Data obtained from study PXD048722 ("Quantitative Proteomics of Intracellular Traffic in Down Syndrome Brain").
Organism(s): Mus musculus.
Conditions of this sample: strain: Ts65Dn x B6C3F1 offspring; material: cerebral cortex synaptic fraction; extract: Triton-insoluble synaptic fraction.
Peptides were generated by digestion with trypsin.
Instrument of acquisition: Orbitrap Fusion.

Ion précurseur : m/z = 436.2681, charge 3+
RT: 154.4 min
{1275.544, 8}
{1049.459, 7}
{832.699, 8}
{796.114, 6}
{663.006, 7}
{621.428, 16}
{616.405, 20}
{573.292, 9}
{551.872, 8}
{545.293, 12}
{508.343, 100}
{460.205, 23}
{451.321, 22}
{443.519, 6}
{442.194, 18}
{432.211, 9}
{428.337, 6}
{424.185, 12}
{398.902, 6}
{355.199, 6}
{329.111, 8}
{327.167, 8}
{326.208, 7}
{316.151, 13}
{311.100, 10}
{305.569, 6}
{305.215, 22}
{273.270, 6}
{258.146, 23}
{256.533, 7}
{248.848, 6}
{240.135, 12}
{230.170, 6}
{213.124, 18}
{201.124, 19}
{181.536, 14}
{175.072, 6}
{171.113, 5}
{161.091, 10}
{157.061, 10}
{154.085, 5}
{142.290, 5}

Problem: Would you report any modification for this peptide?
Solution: Yes. Modification entry: a TMTpro tag on K10.

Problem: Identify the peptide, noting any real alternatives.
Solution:
#1 SGLSDIILGK(+304.21) (99%)

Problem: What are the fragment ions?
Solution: 171.11 int. GL, 201.12 int. LS, 240.14 b3-H2O, 258.15 b3, 305.22 tag ion, 316.15 int. LSD, 327.17 b4-H2O, 432.21 a5, 442.19 b5-H2O, 451.32 y1, 460.21 b5, 508.34 y2, 545.29 a6, 573.29 b6, 621.43 y3

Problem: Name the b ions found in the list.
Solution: b3, b5 and b6.

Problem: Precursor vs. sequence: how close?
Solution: theoretical_mz=436.2682; error=-0.3 ppm.